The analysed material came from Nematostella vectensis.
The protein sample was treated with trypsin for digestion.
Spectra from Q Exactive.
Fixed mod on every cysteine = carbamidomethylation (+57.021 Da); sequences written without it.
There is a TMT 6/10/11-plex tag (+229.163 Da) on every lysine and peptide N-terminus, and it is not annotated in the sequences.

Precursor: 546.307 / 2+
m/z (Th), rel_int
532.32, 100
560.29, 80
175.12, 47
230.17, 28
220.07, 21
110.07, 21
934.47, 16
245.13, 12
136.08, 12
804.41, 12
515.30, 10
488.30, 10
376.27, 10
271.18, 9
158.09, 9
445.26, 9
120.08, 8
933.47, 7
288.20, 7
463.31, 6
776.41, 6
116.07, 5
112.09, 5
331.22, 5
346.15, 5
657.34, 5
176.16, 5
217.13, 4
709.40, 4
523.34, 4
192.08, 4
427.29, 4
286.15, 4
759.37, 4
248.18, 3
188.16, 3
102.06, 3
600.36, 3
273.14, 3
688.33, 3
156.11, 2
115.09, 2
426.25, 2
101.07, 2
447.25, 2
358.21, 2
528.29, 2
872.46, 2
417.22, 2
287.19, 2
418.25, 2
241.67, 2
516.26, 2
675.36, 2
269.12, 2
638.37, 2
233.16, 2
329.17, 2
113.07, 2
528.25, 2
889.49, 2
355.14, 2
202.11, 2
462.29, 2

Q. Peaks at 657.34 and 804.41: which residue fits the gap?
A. The step is 147.07; phenylalanine (F) has residue mass 147.07 and matches it.

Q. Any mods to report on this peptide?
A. No modification to report.

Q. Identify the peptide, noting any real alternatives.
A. {"TNDPFIR": 0.98}

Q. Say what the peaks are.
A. 112.09 is immonium R-NH3 | 120.08 is immonium F | 158.09 is y1-NH3 | 175.12 is y1 | 217.13 is internal PF-CO | 230.17 is tag ion | 245.13 is internal PF | 271.18 is y2-NH3 | 288.20 is y2 | 331.22 is b1 | 358.21 is internal PFI | 418.25 is y3-NH3 | 445.26 is b2 | 515.30 is y4-NH3 | 532.32 is y4 | 560.29 is b3 | 657.34 is b4 | 776.41 is a5 | 804.41 is b5

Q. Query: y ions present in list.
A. y1, y2 and y4.

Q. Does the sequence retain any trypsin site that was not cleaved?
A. Zero.

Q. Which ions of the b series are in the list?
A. b1, b2, b3, b4 and b5.

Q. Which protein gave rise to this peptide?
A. Cilia- and flagella-associated protein 61 N-terminal domain-containing protein (NEMVEDRAFT_v1g245069, A7SG85), residues 883 to 889.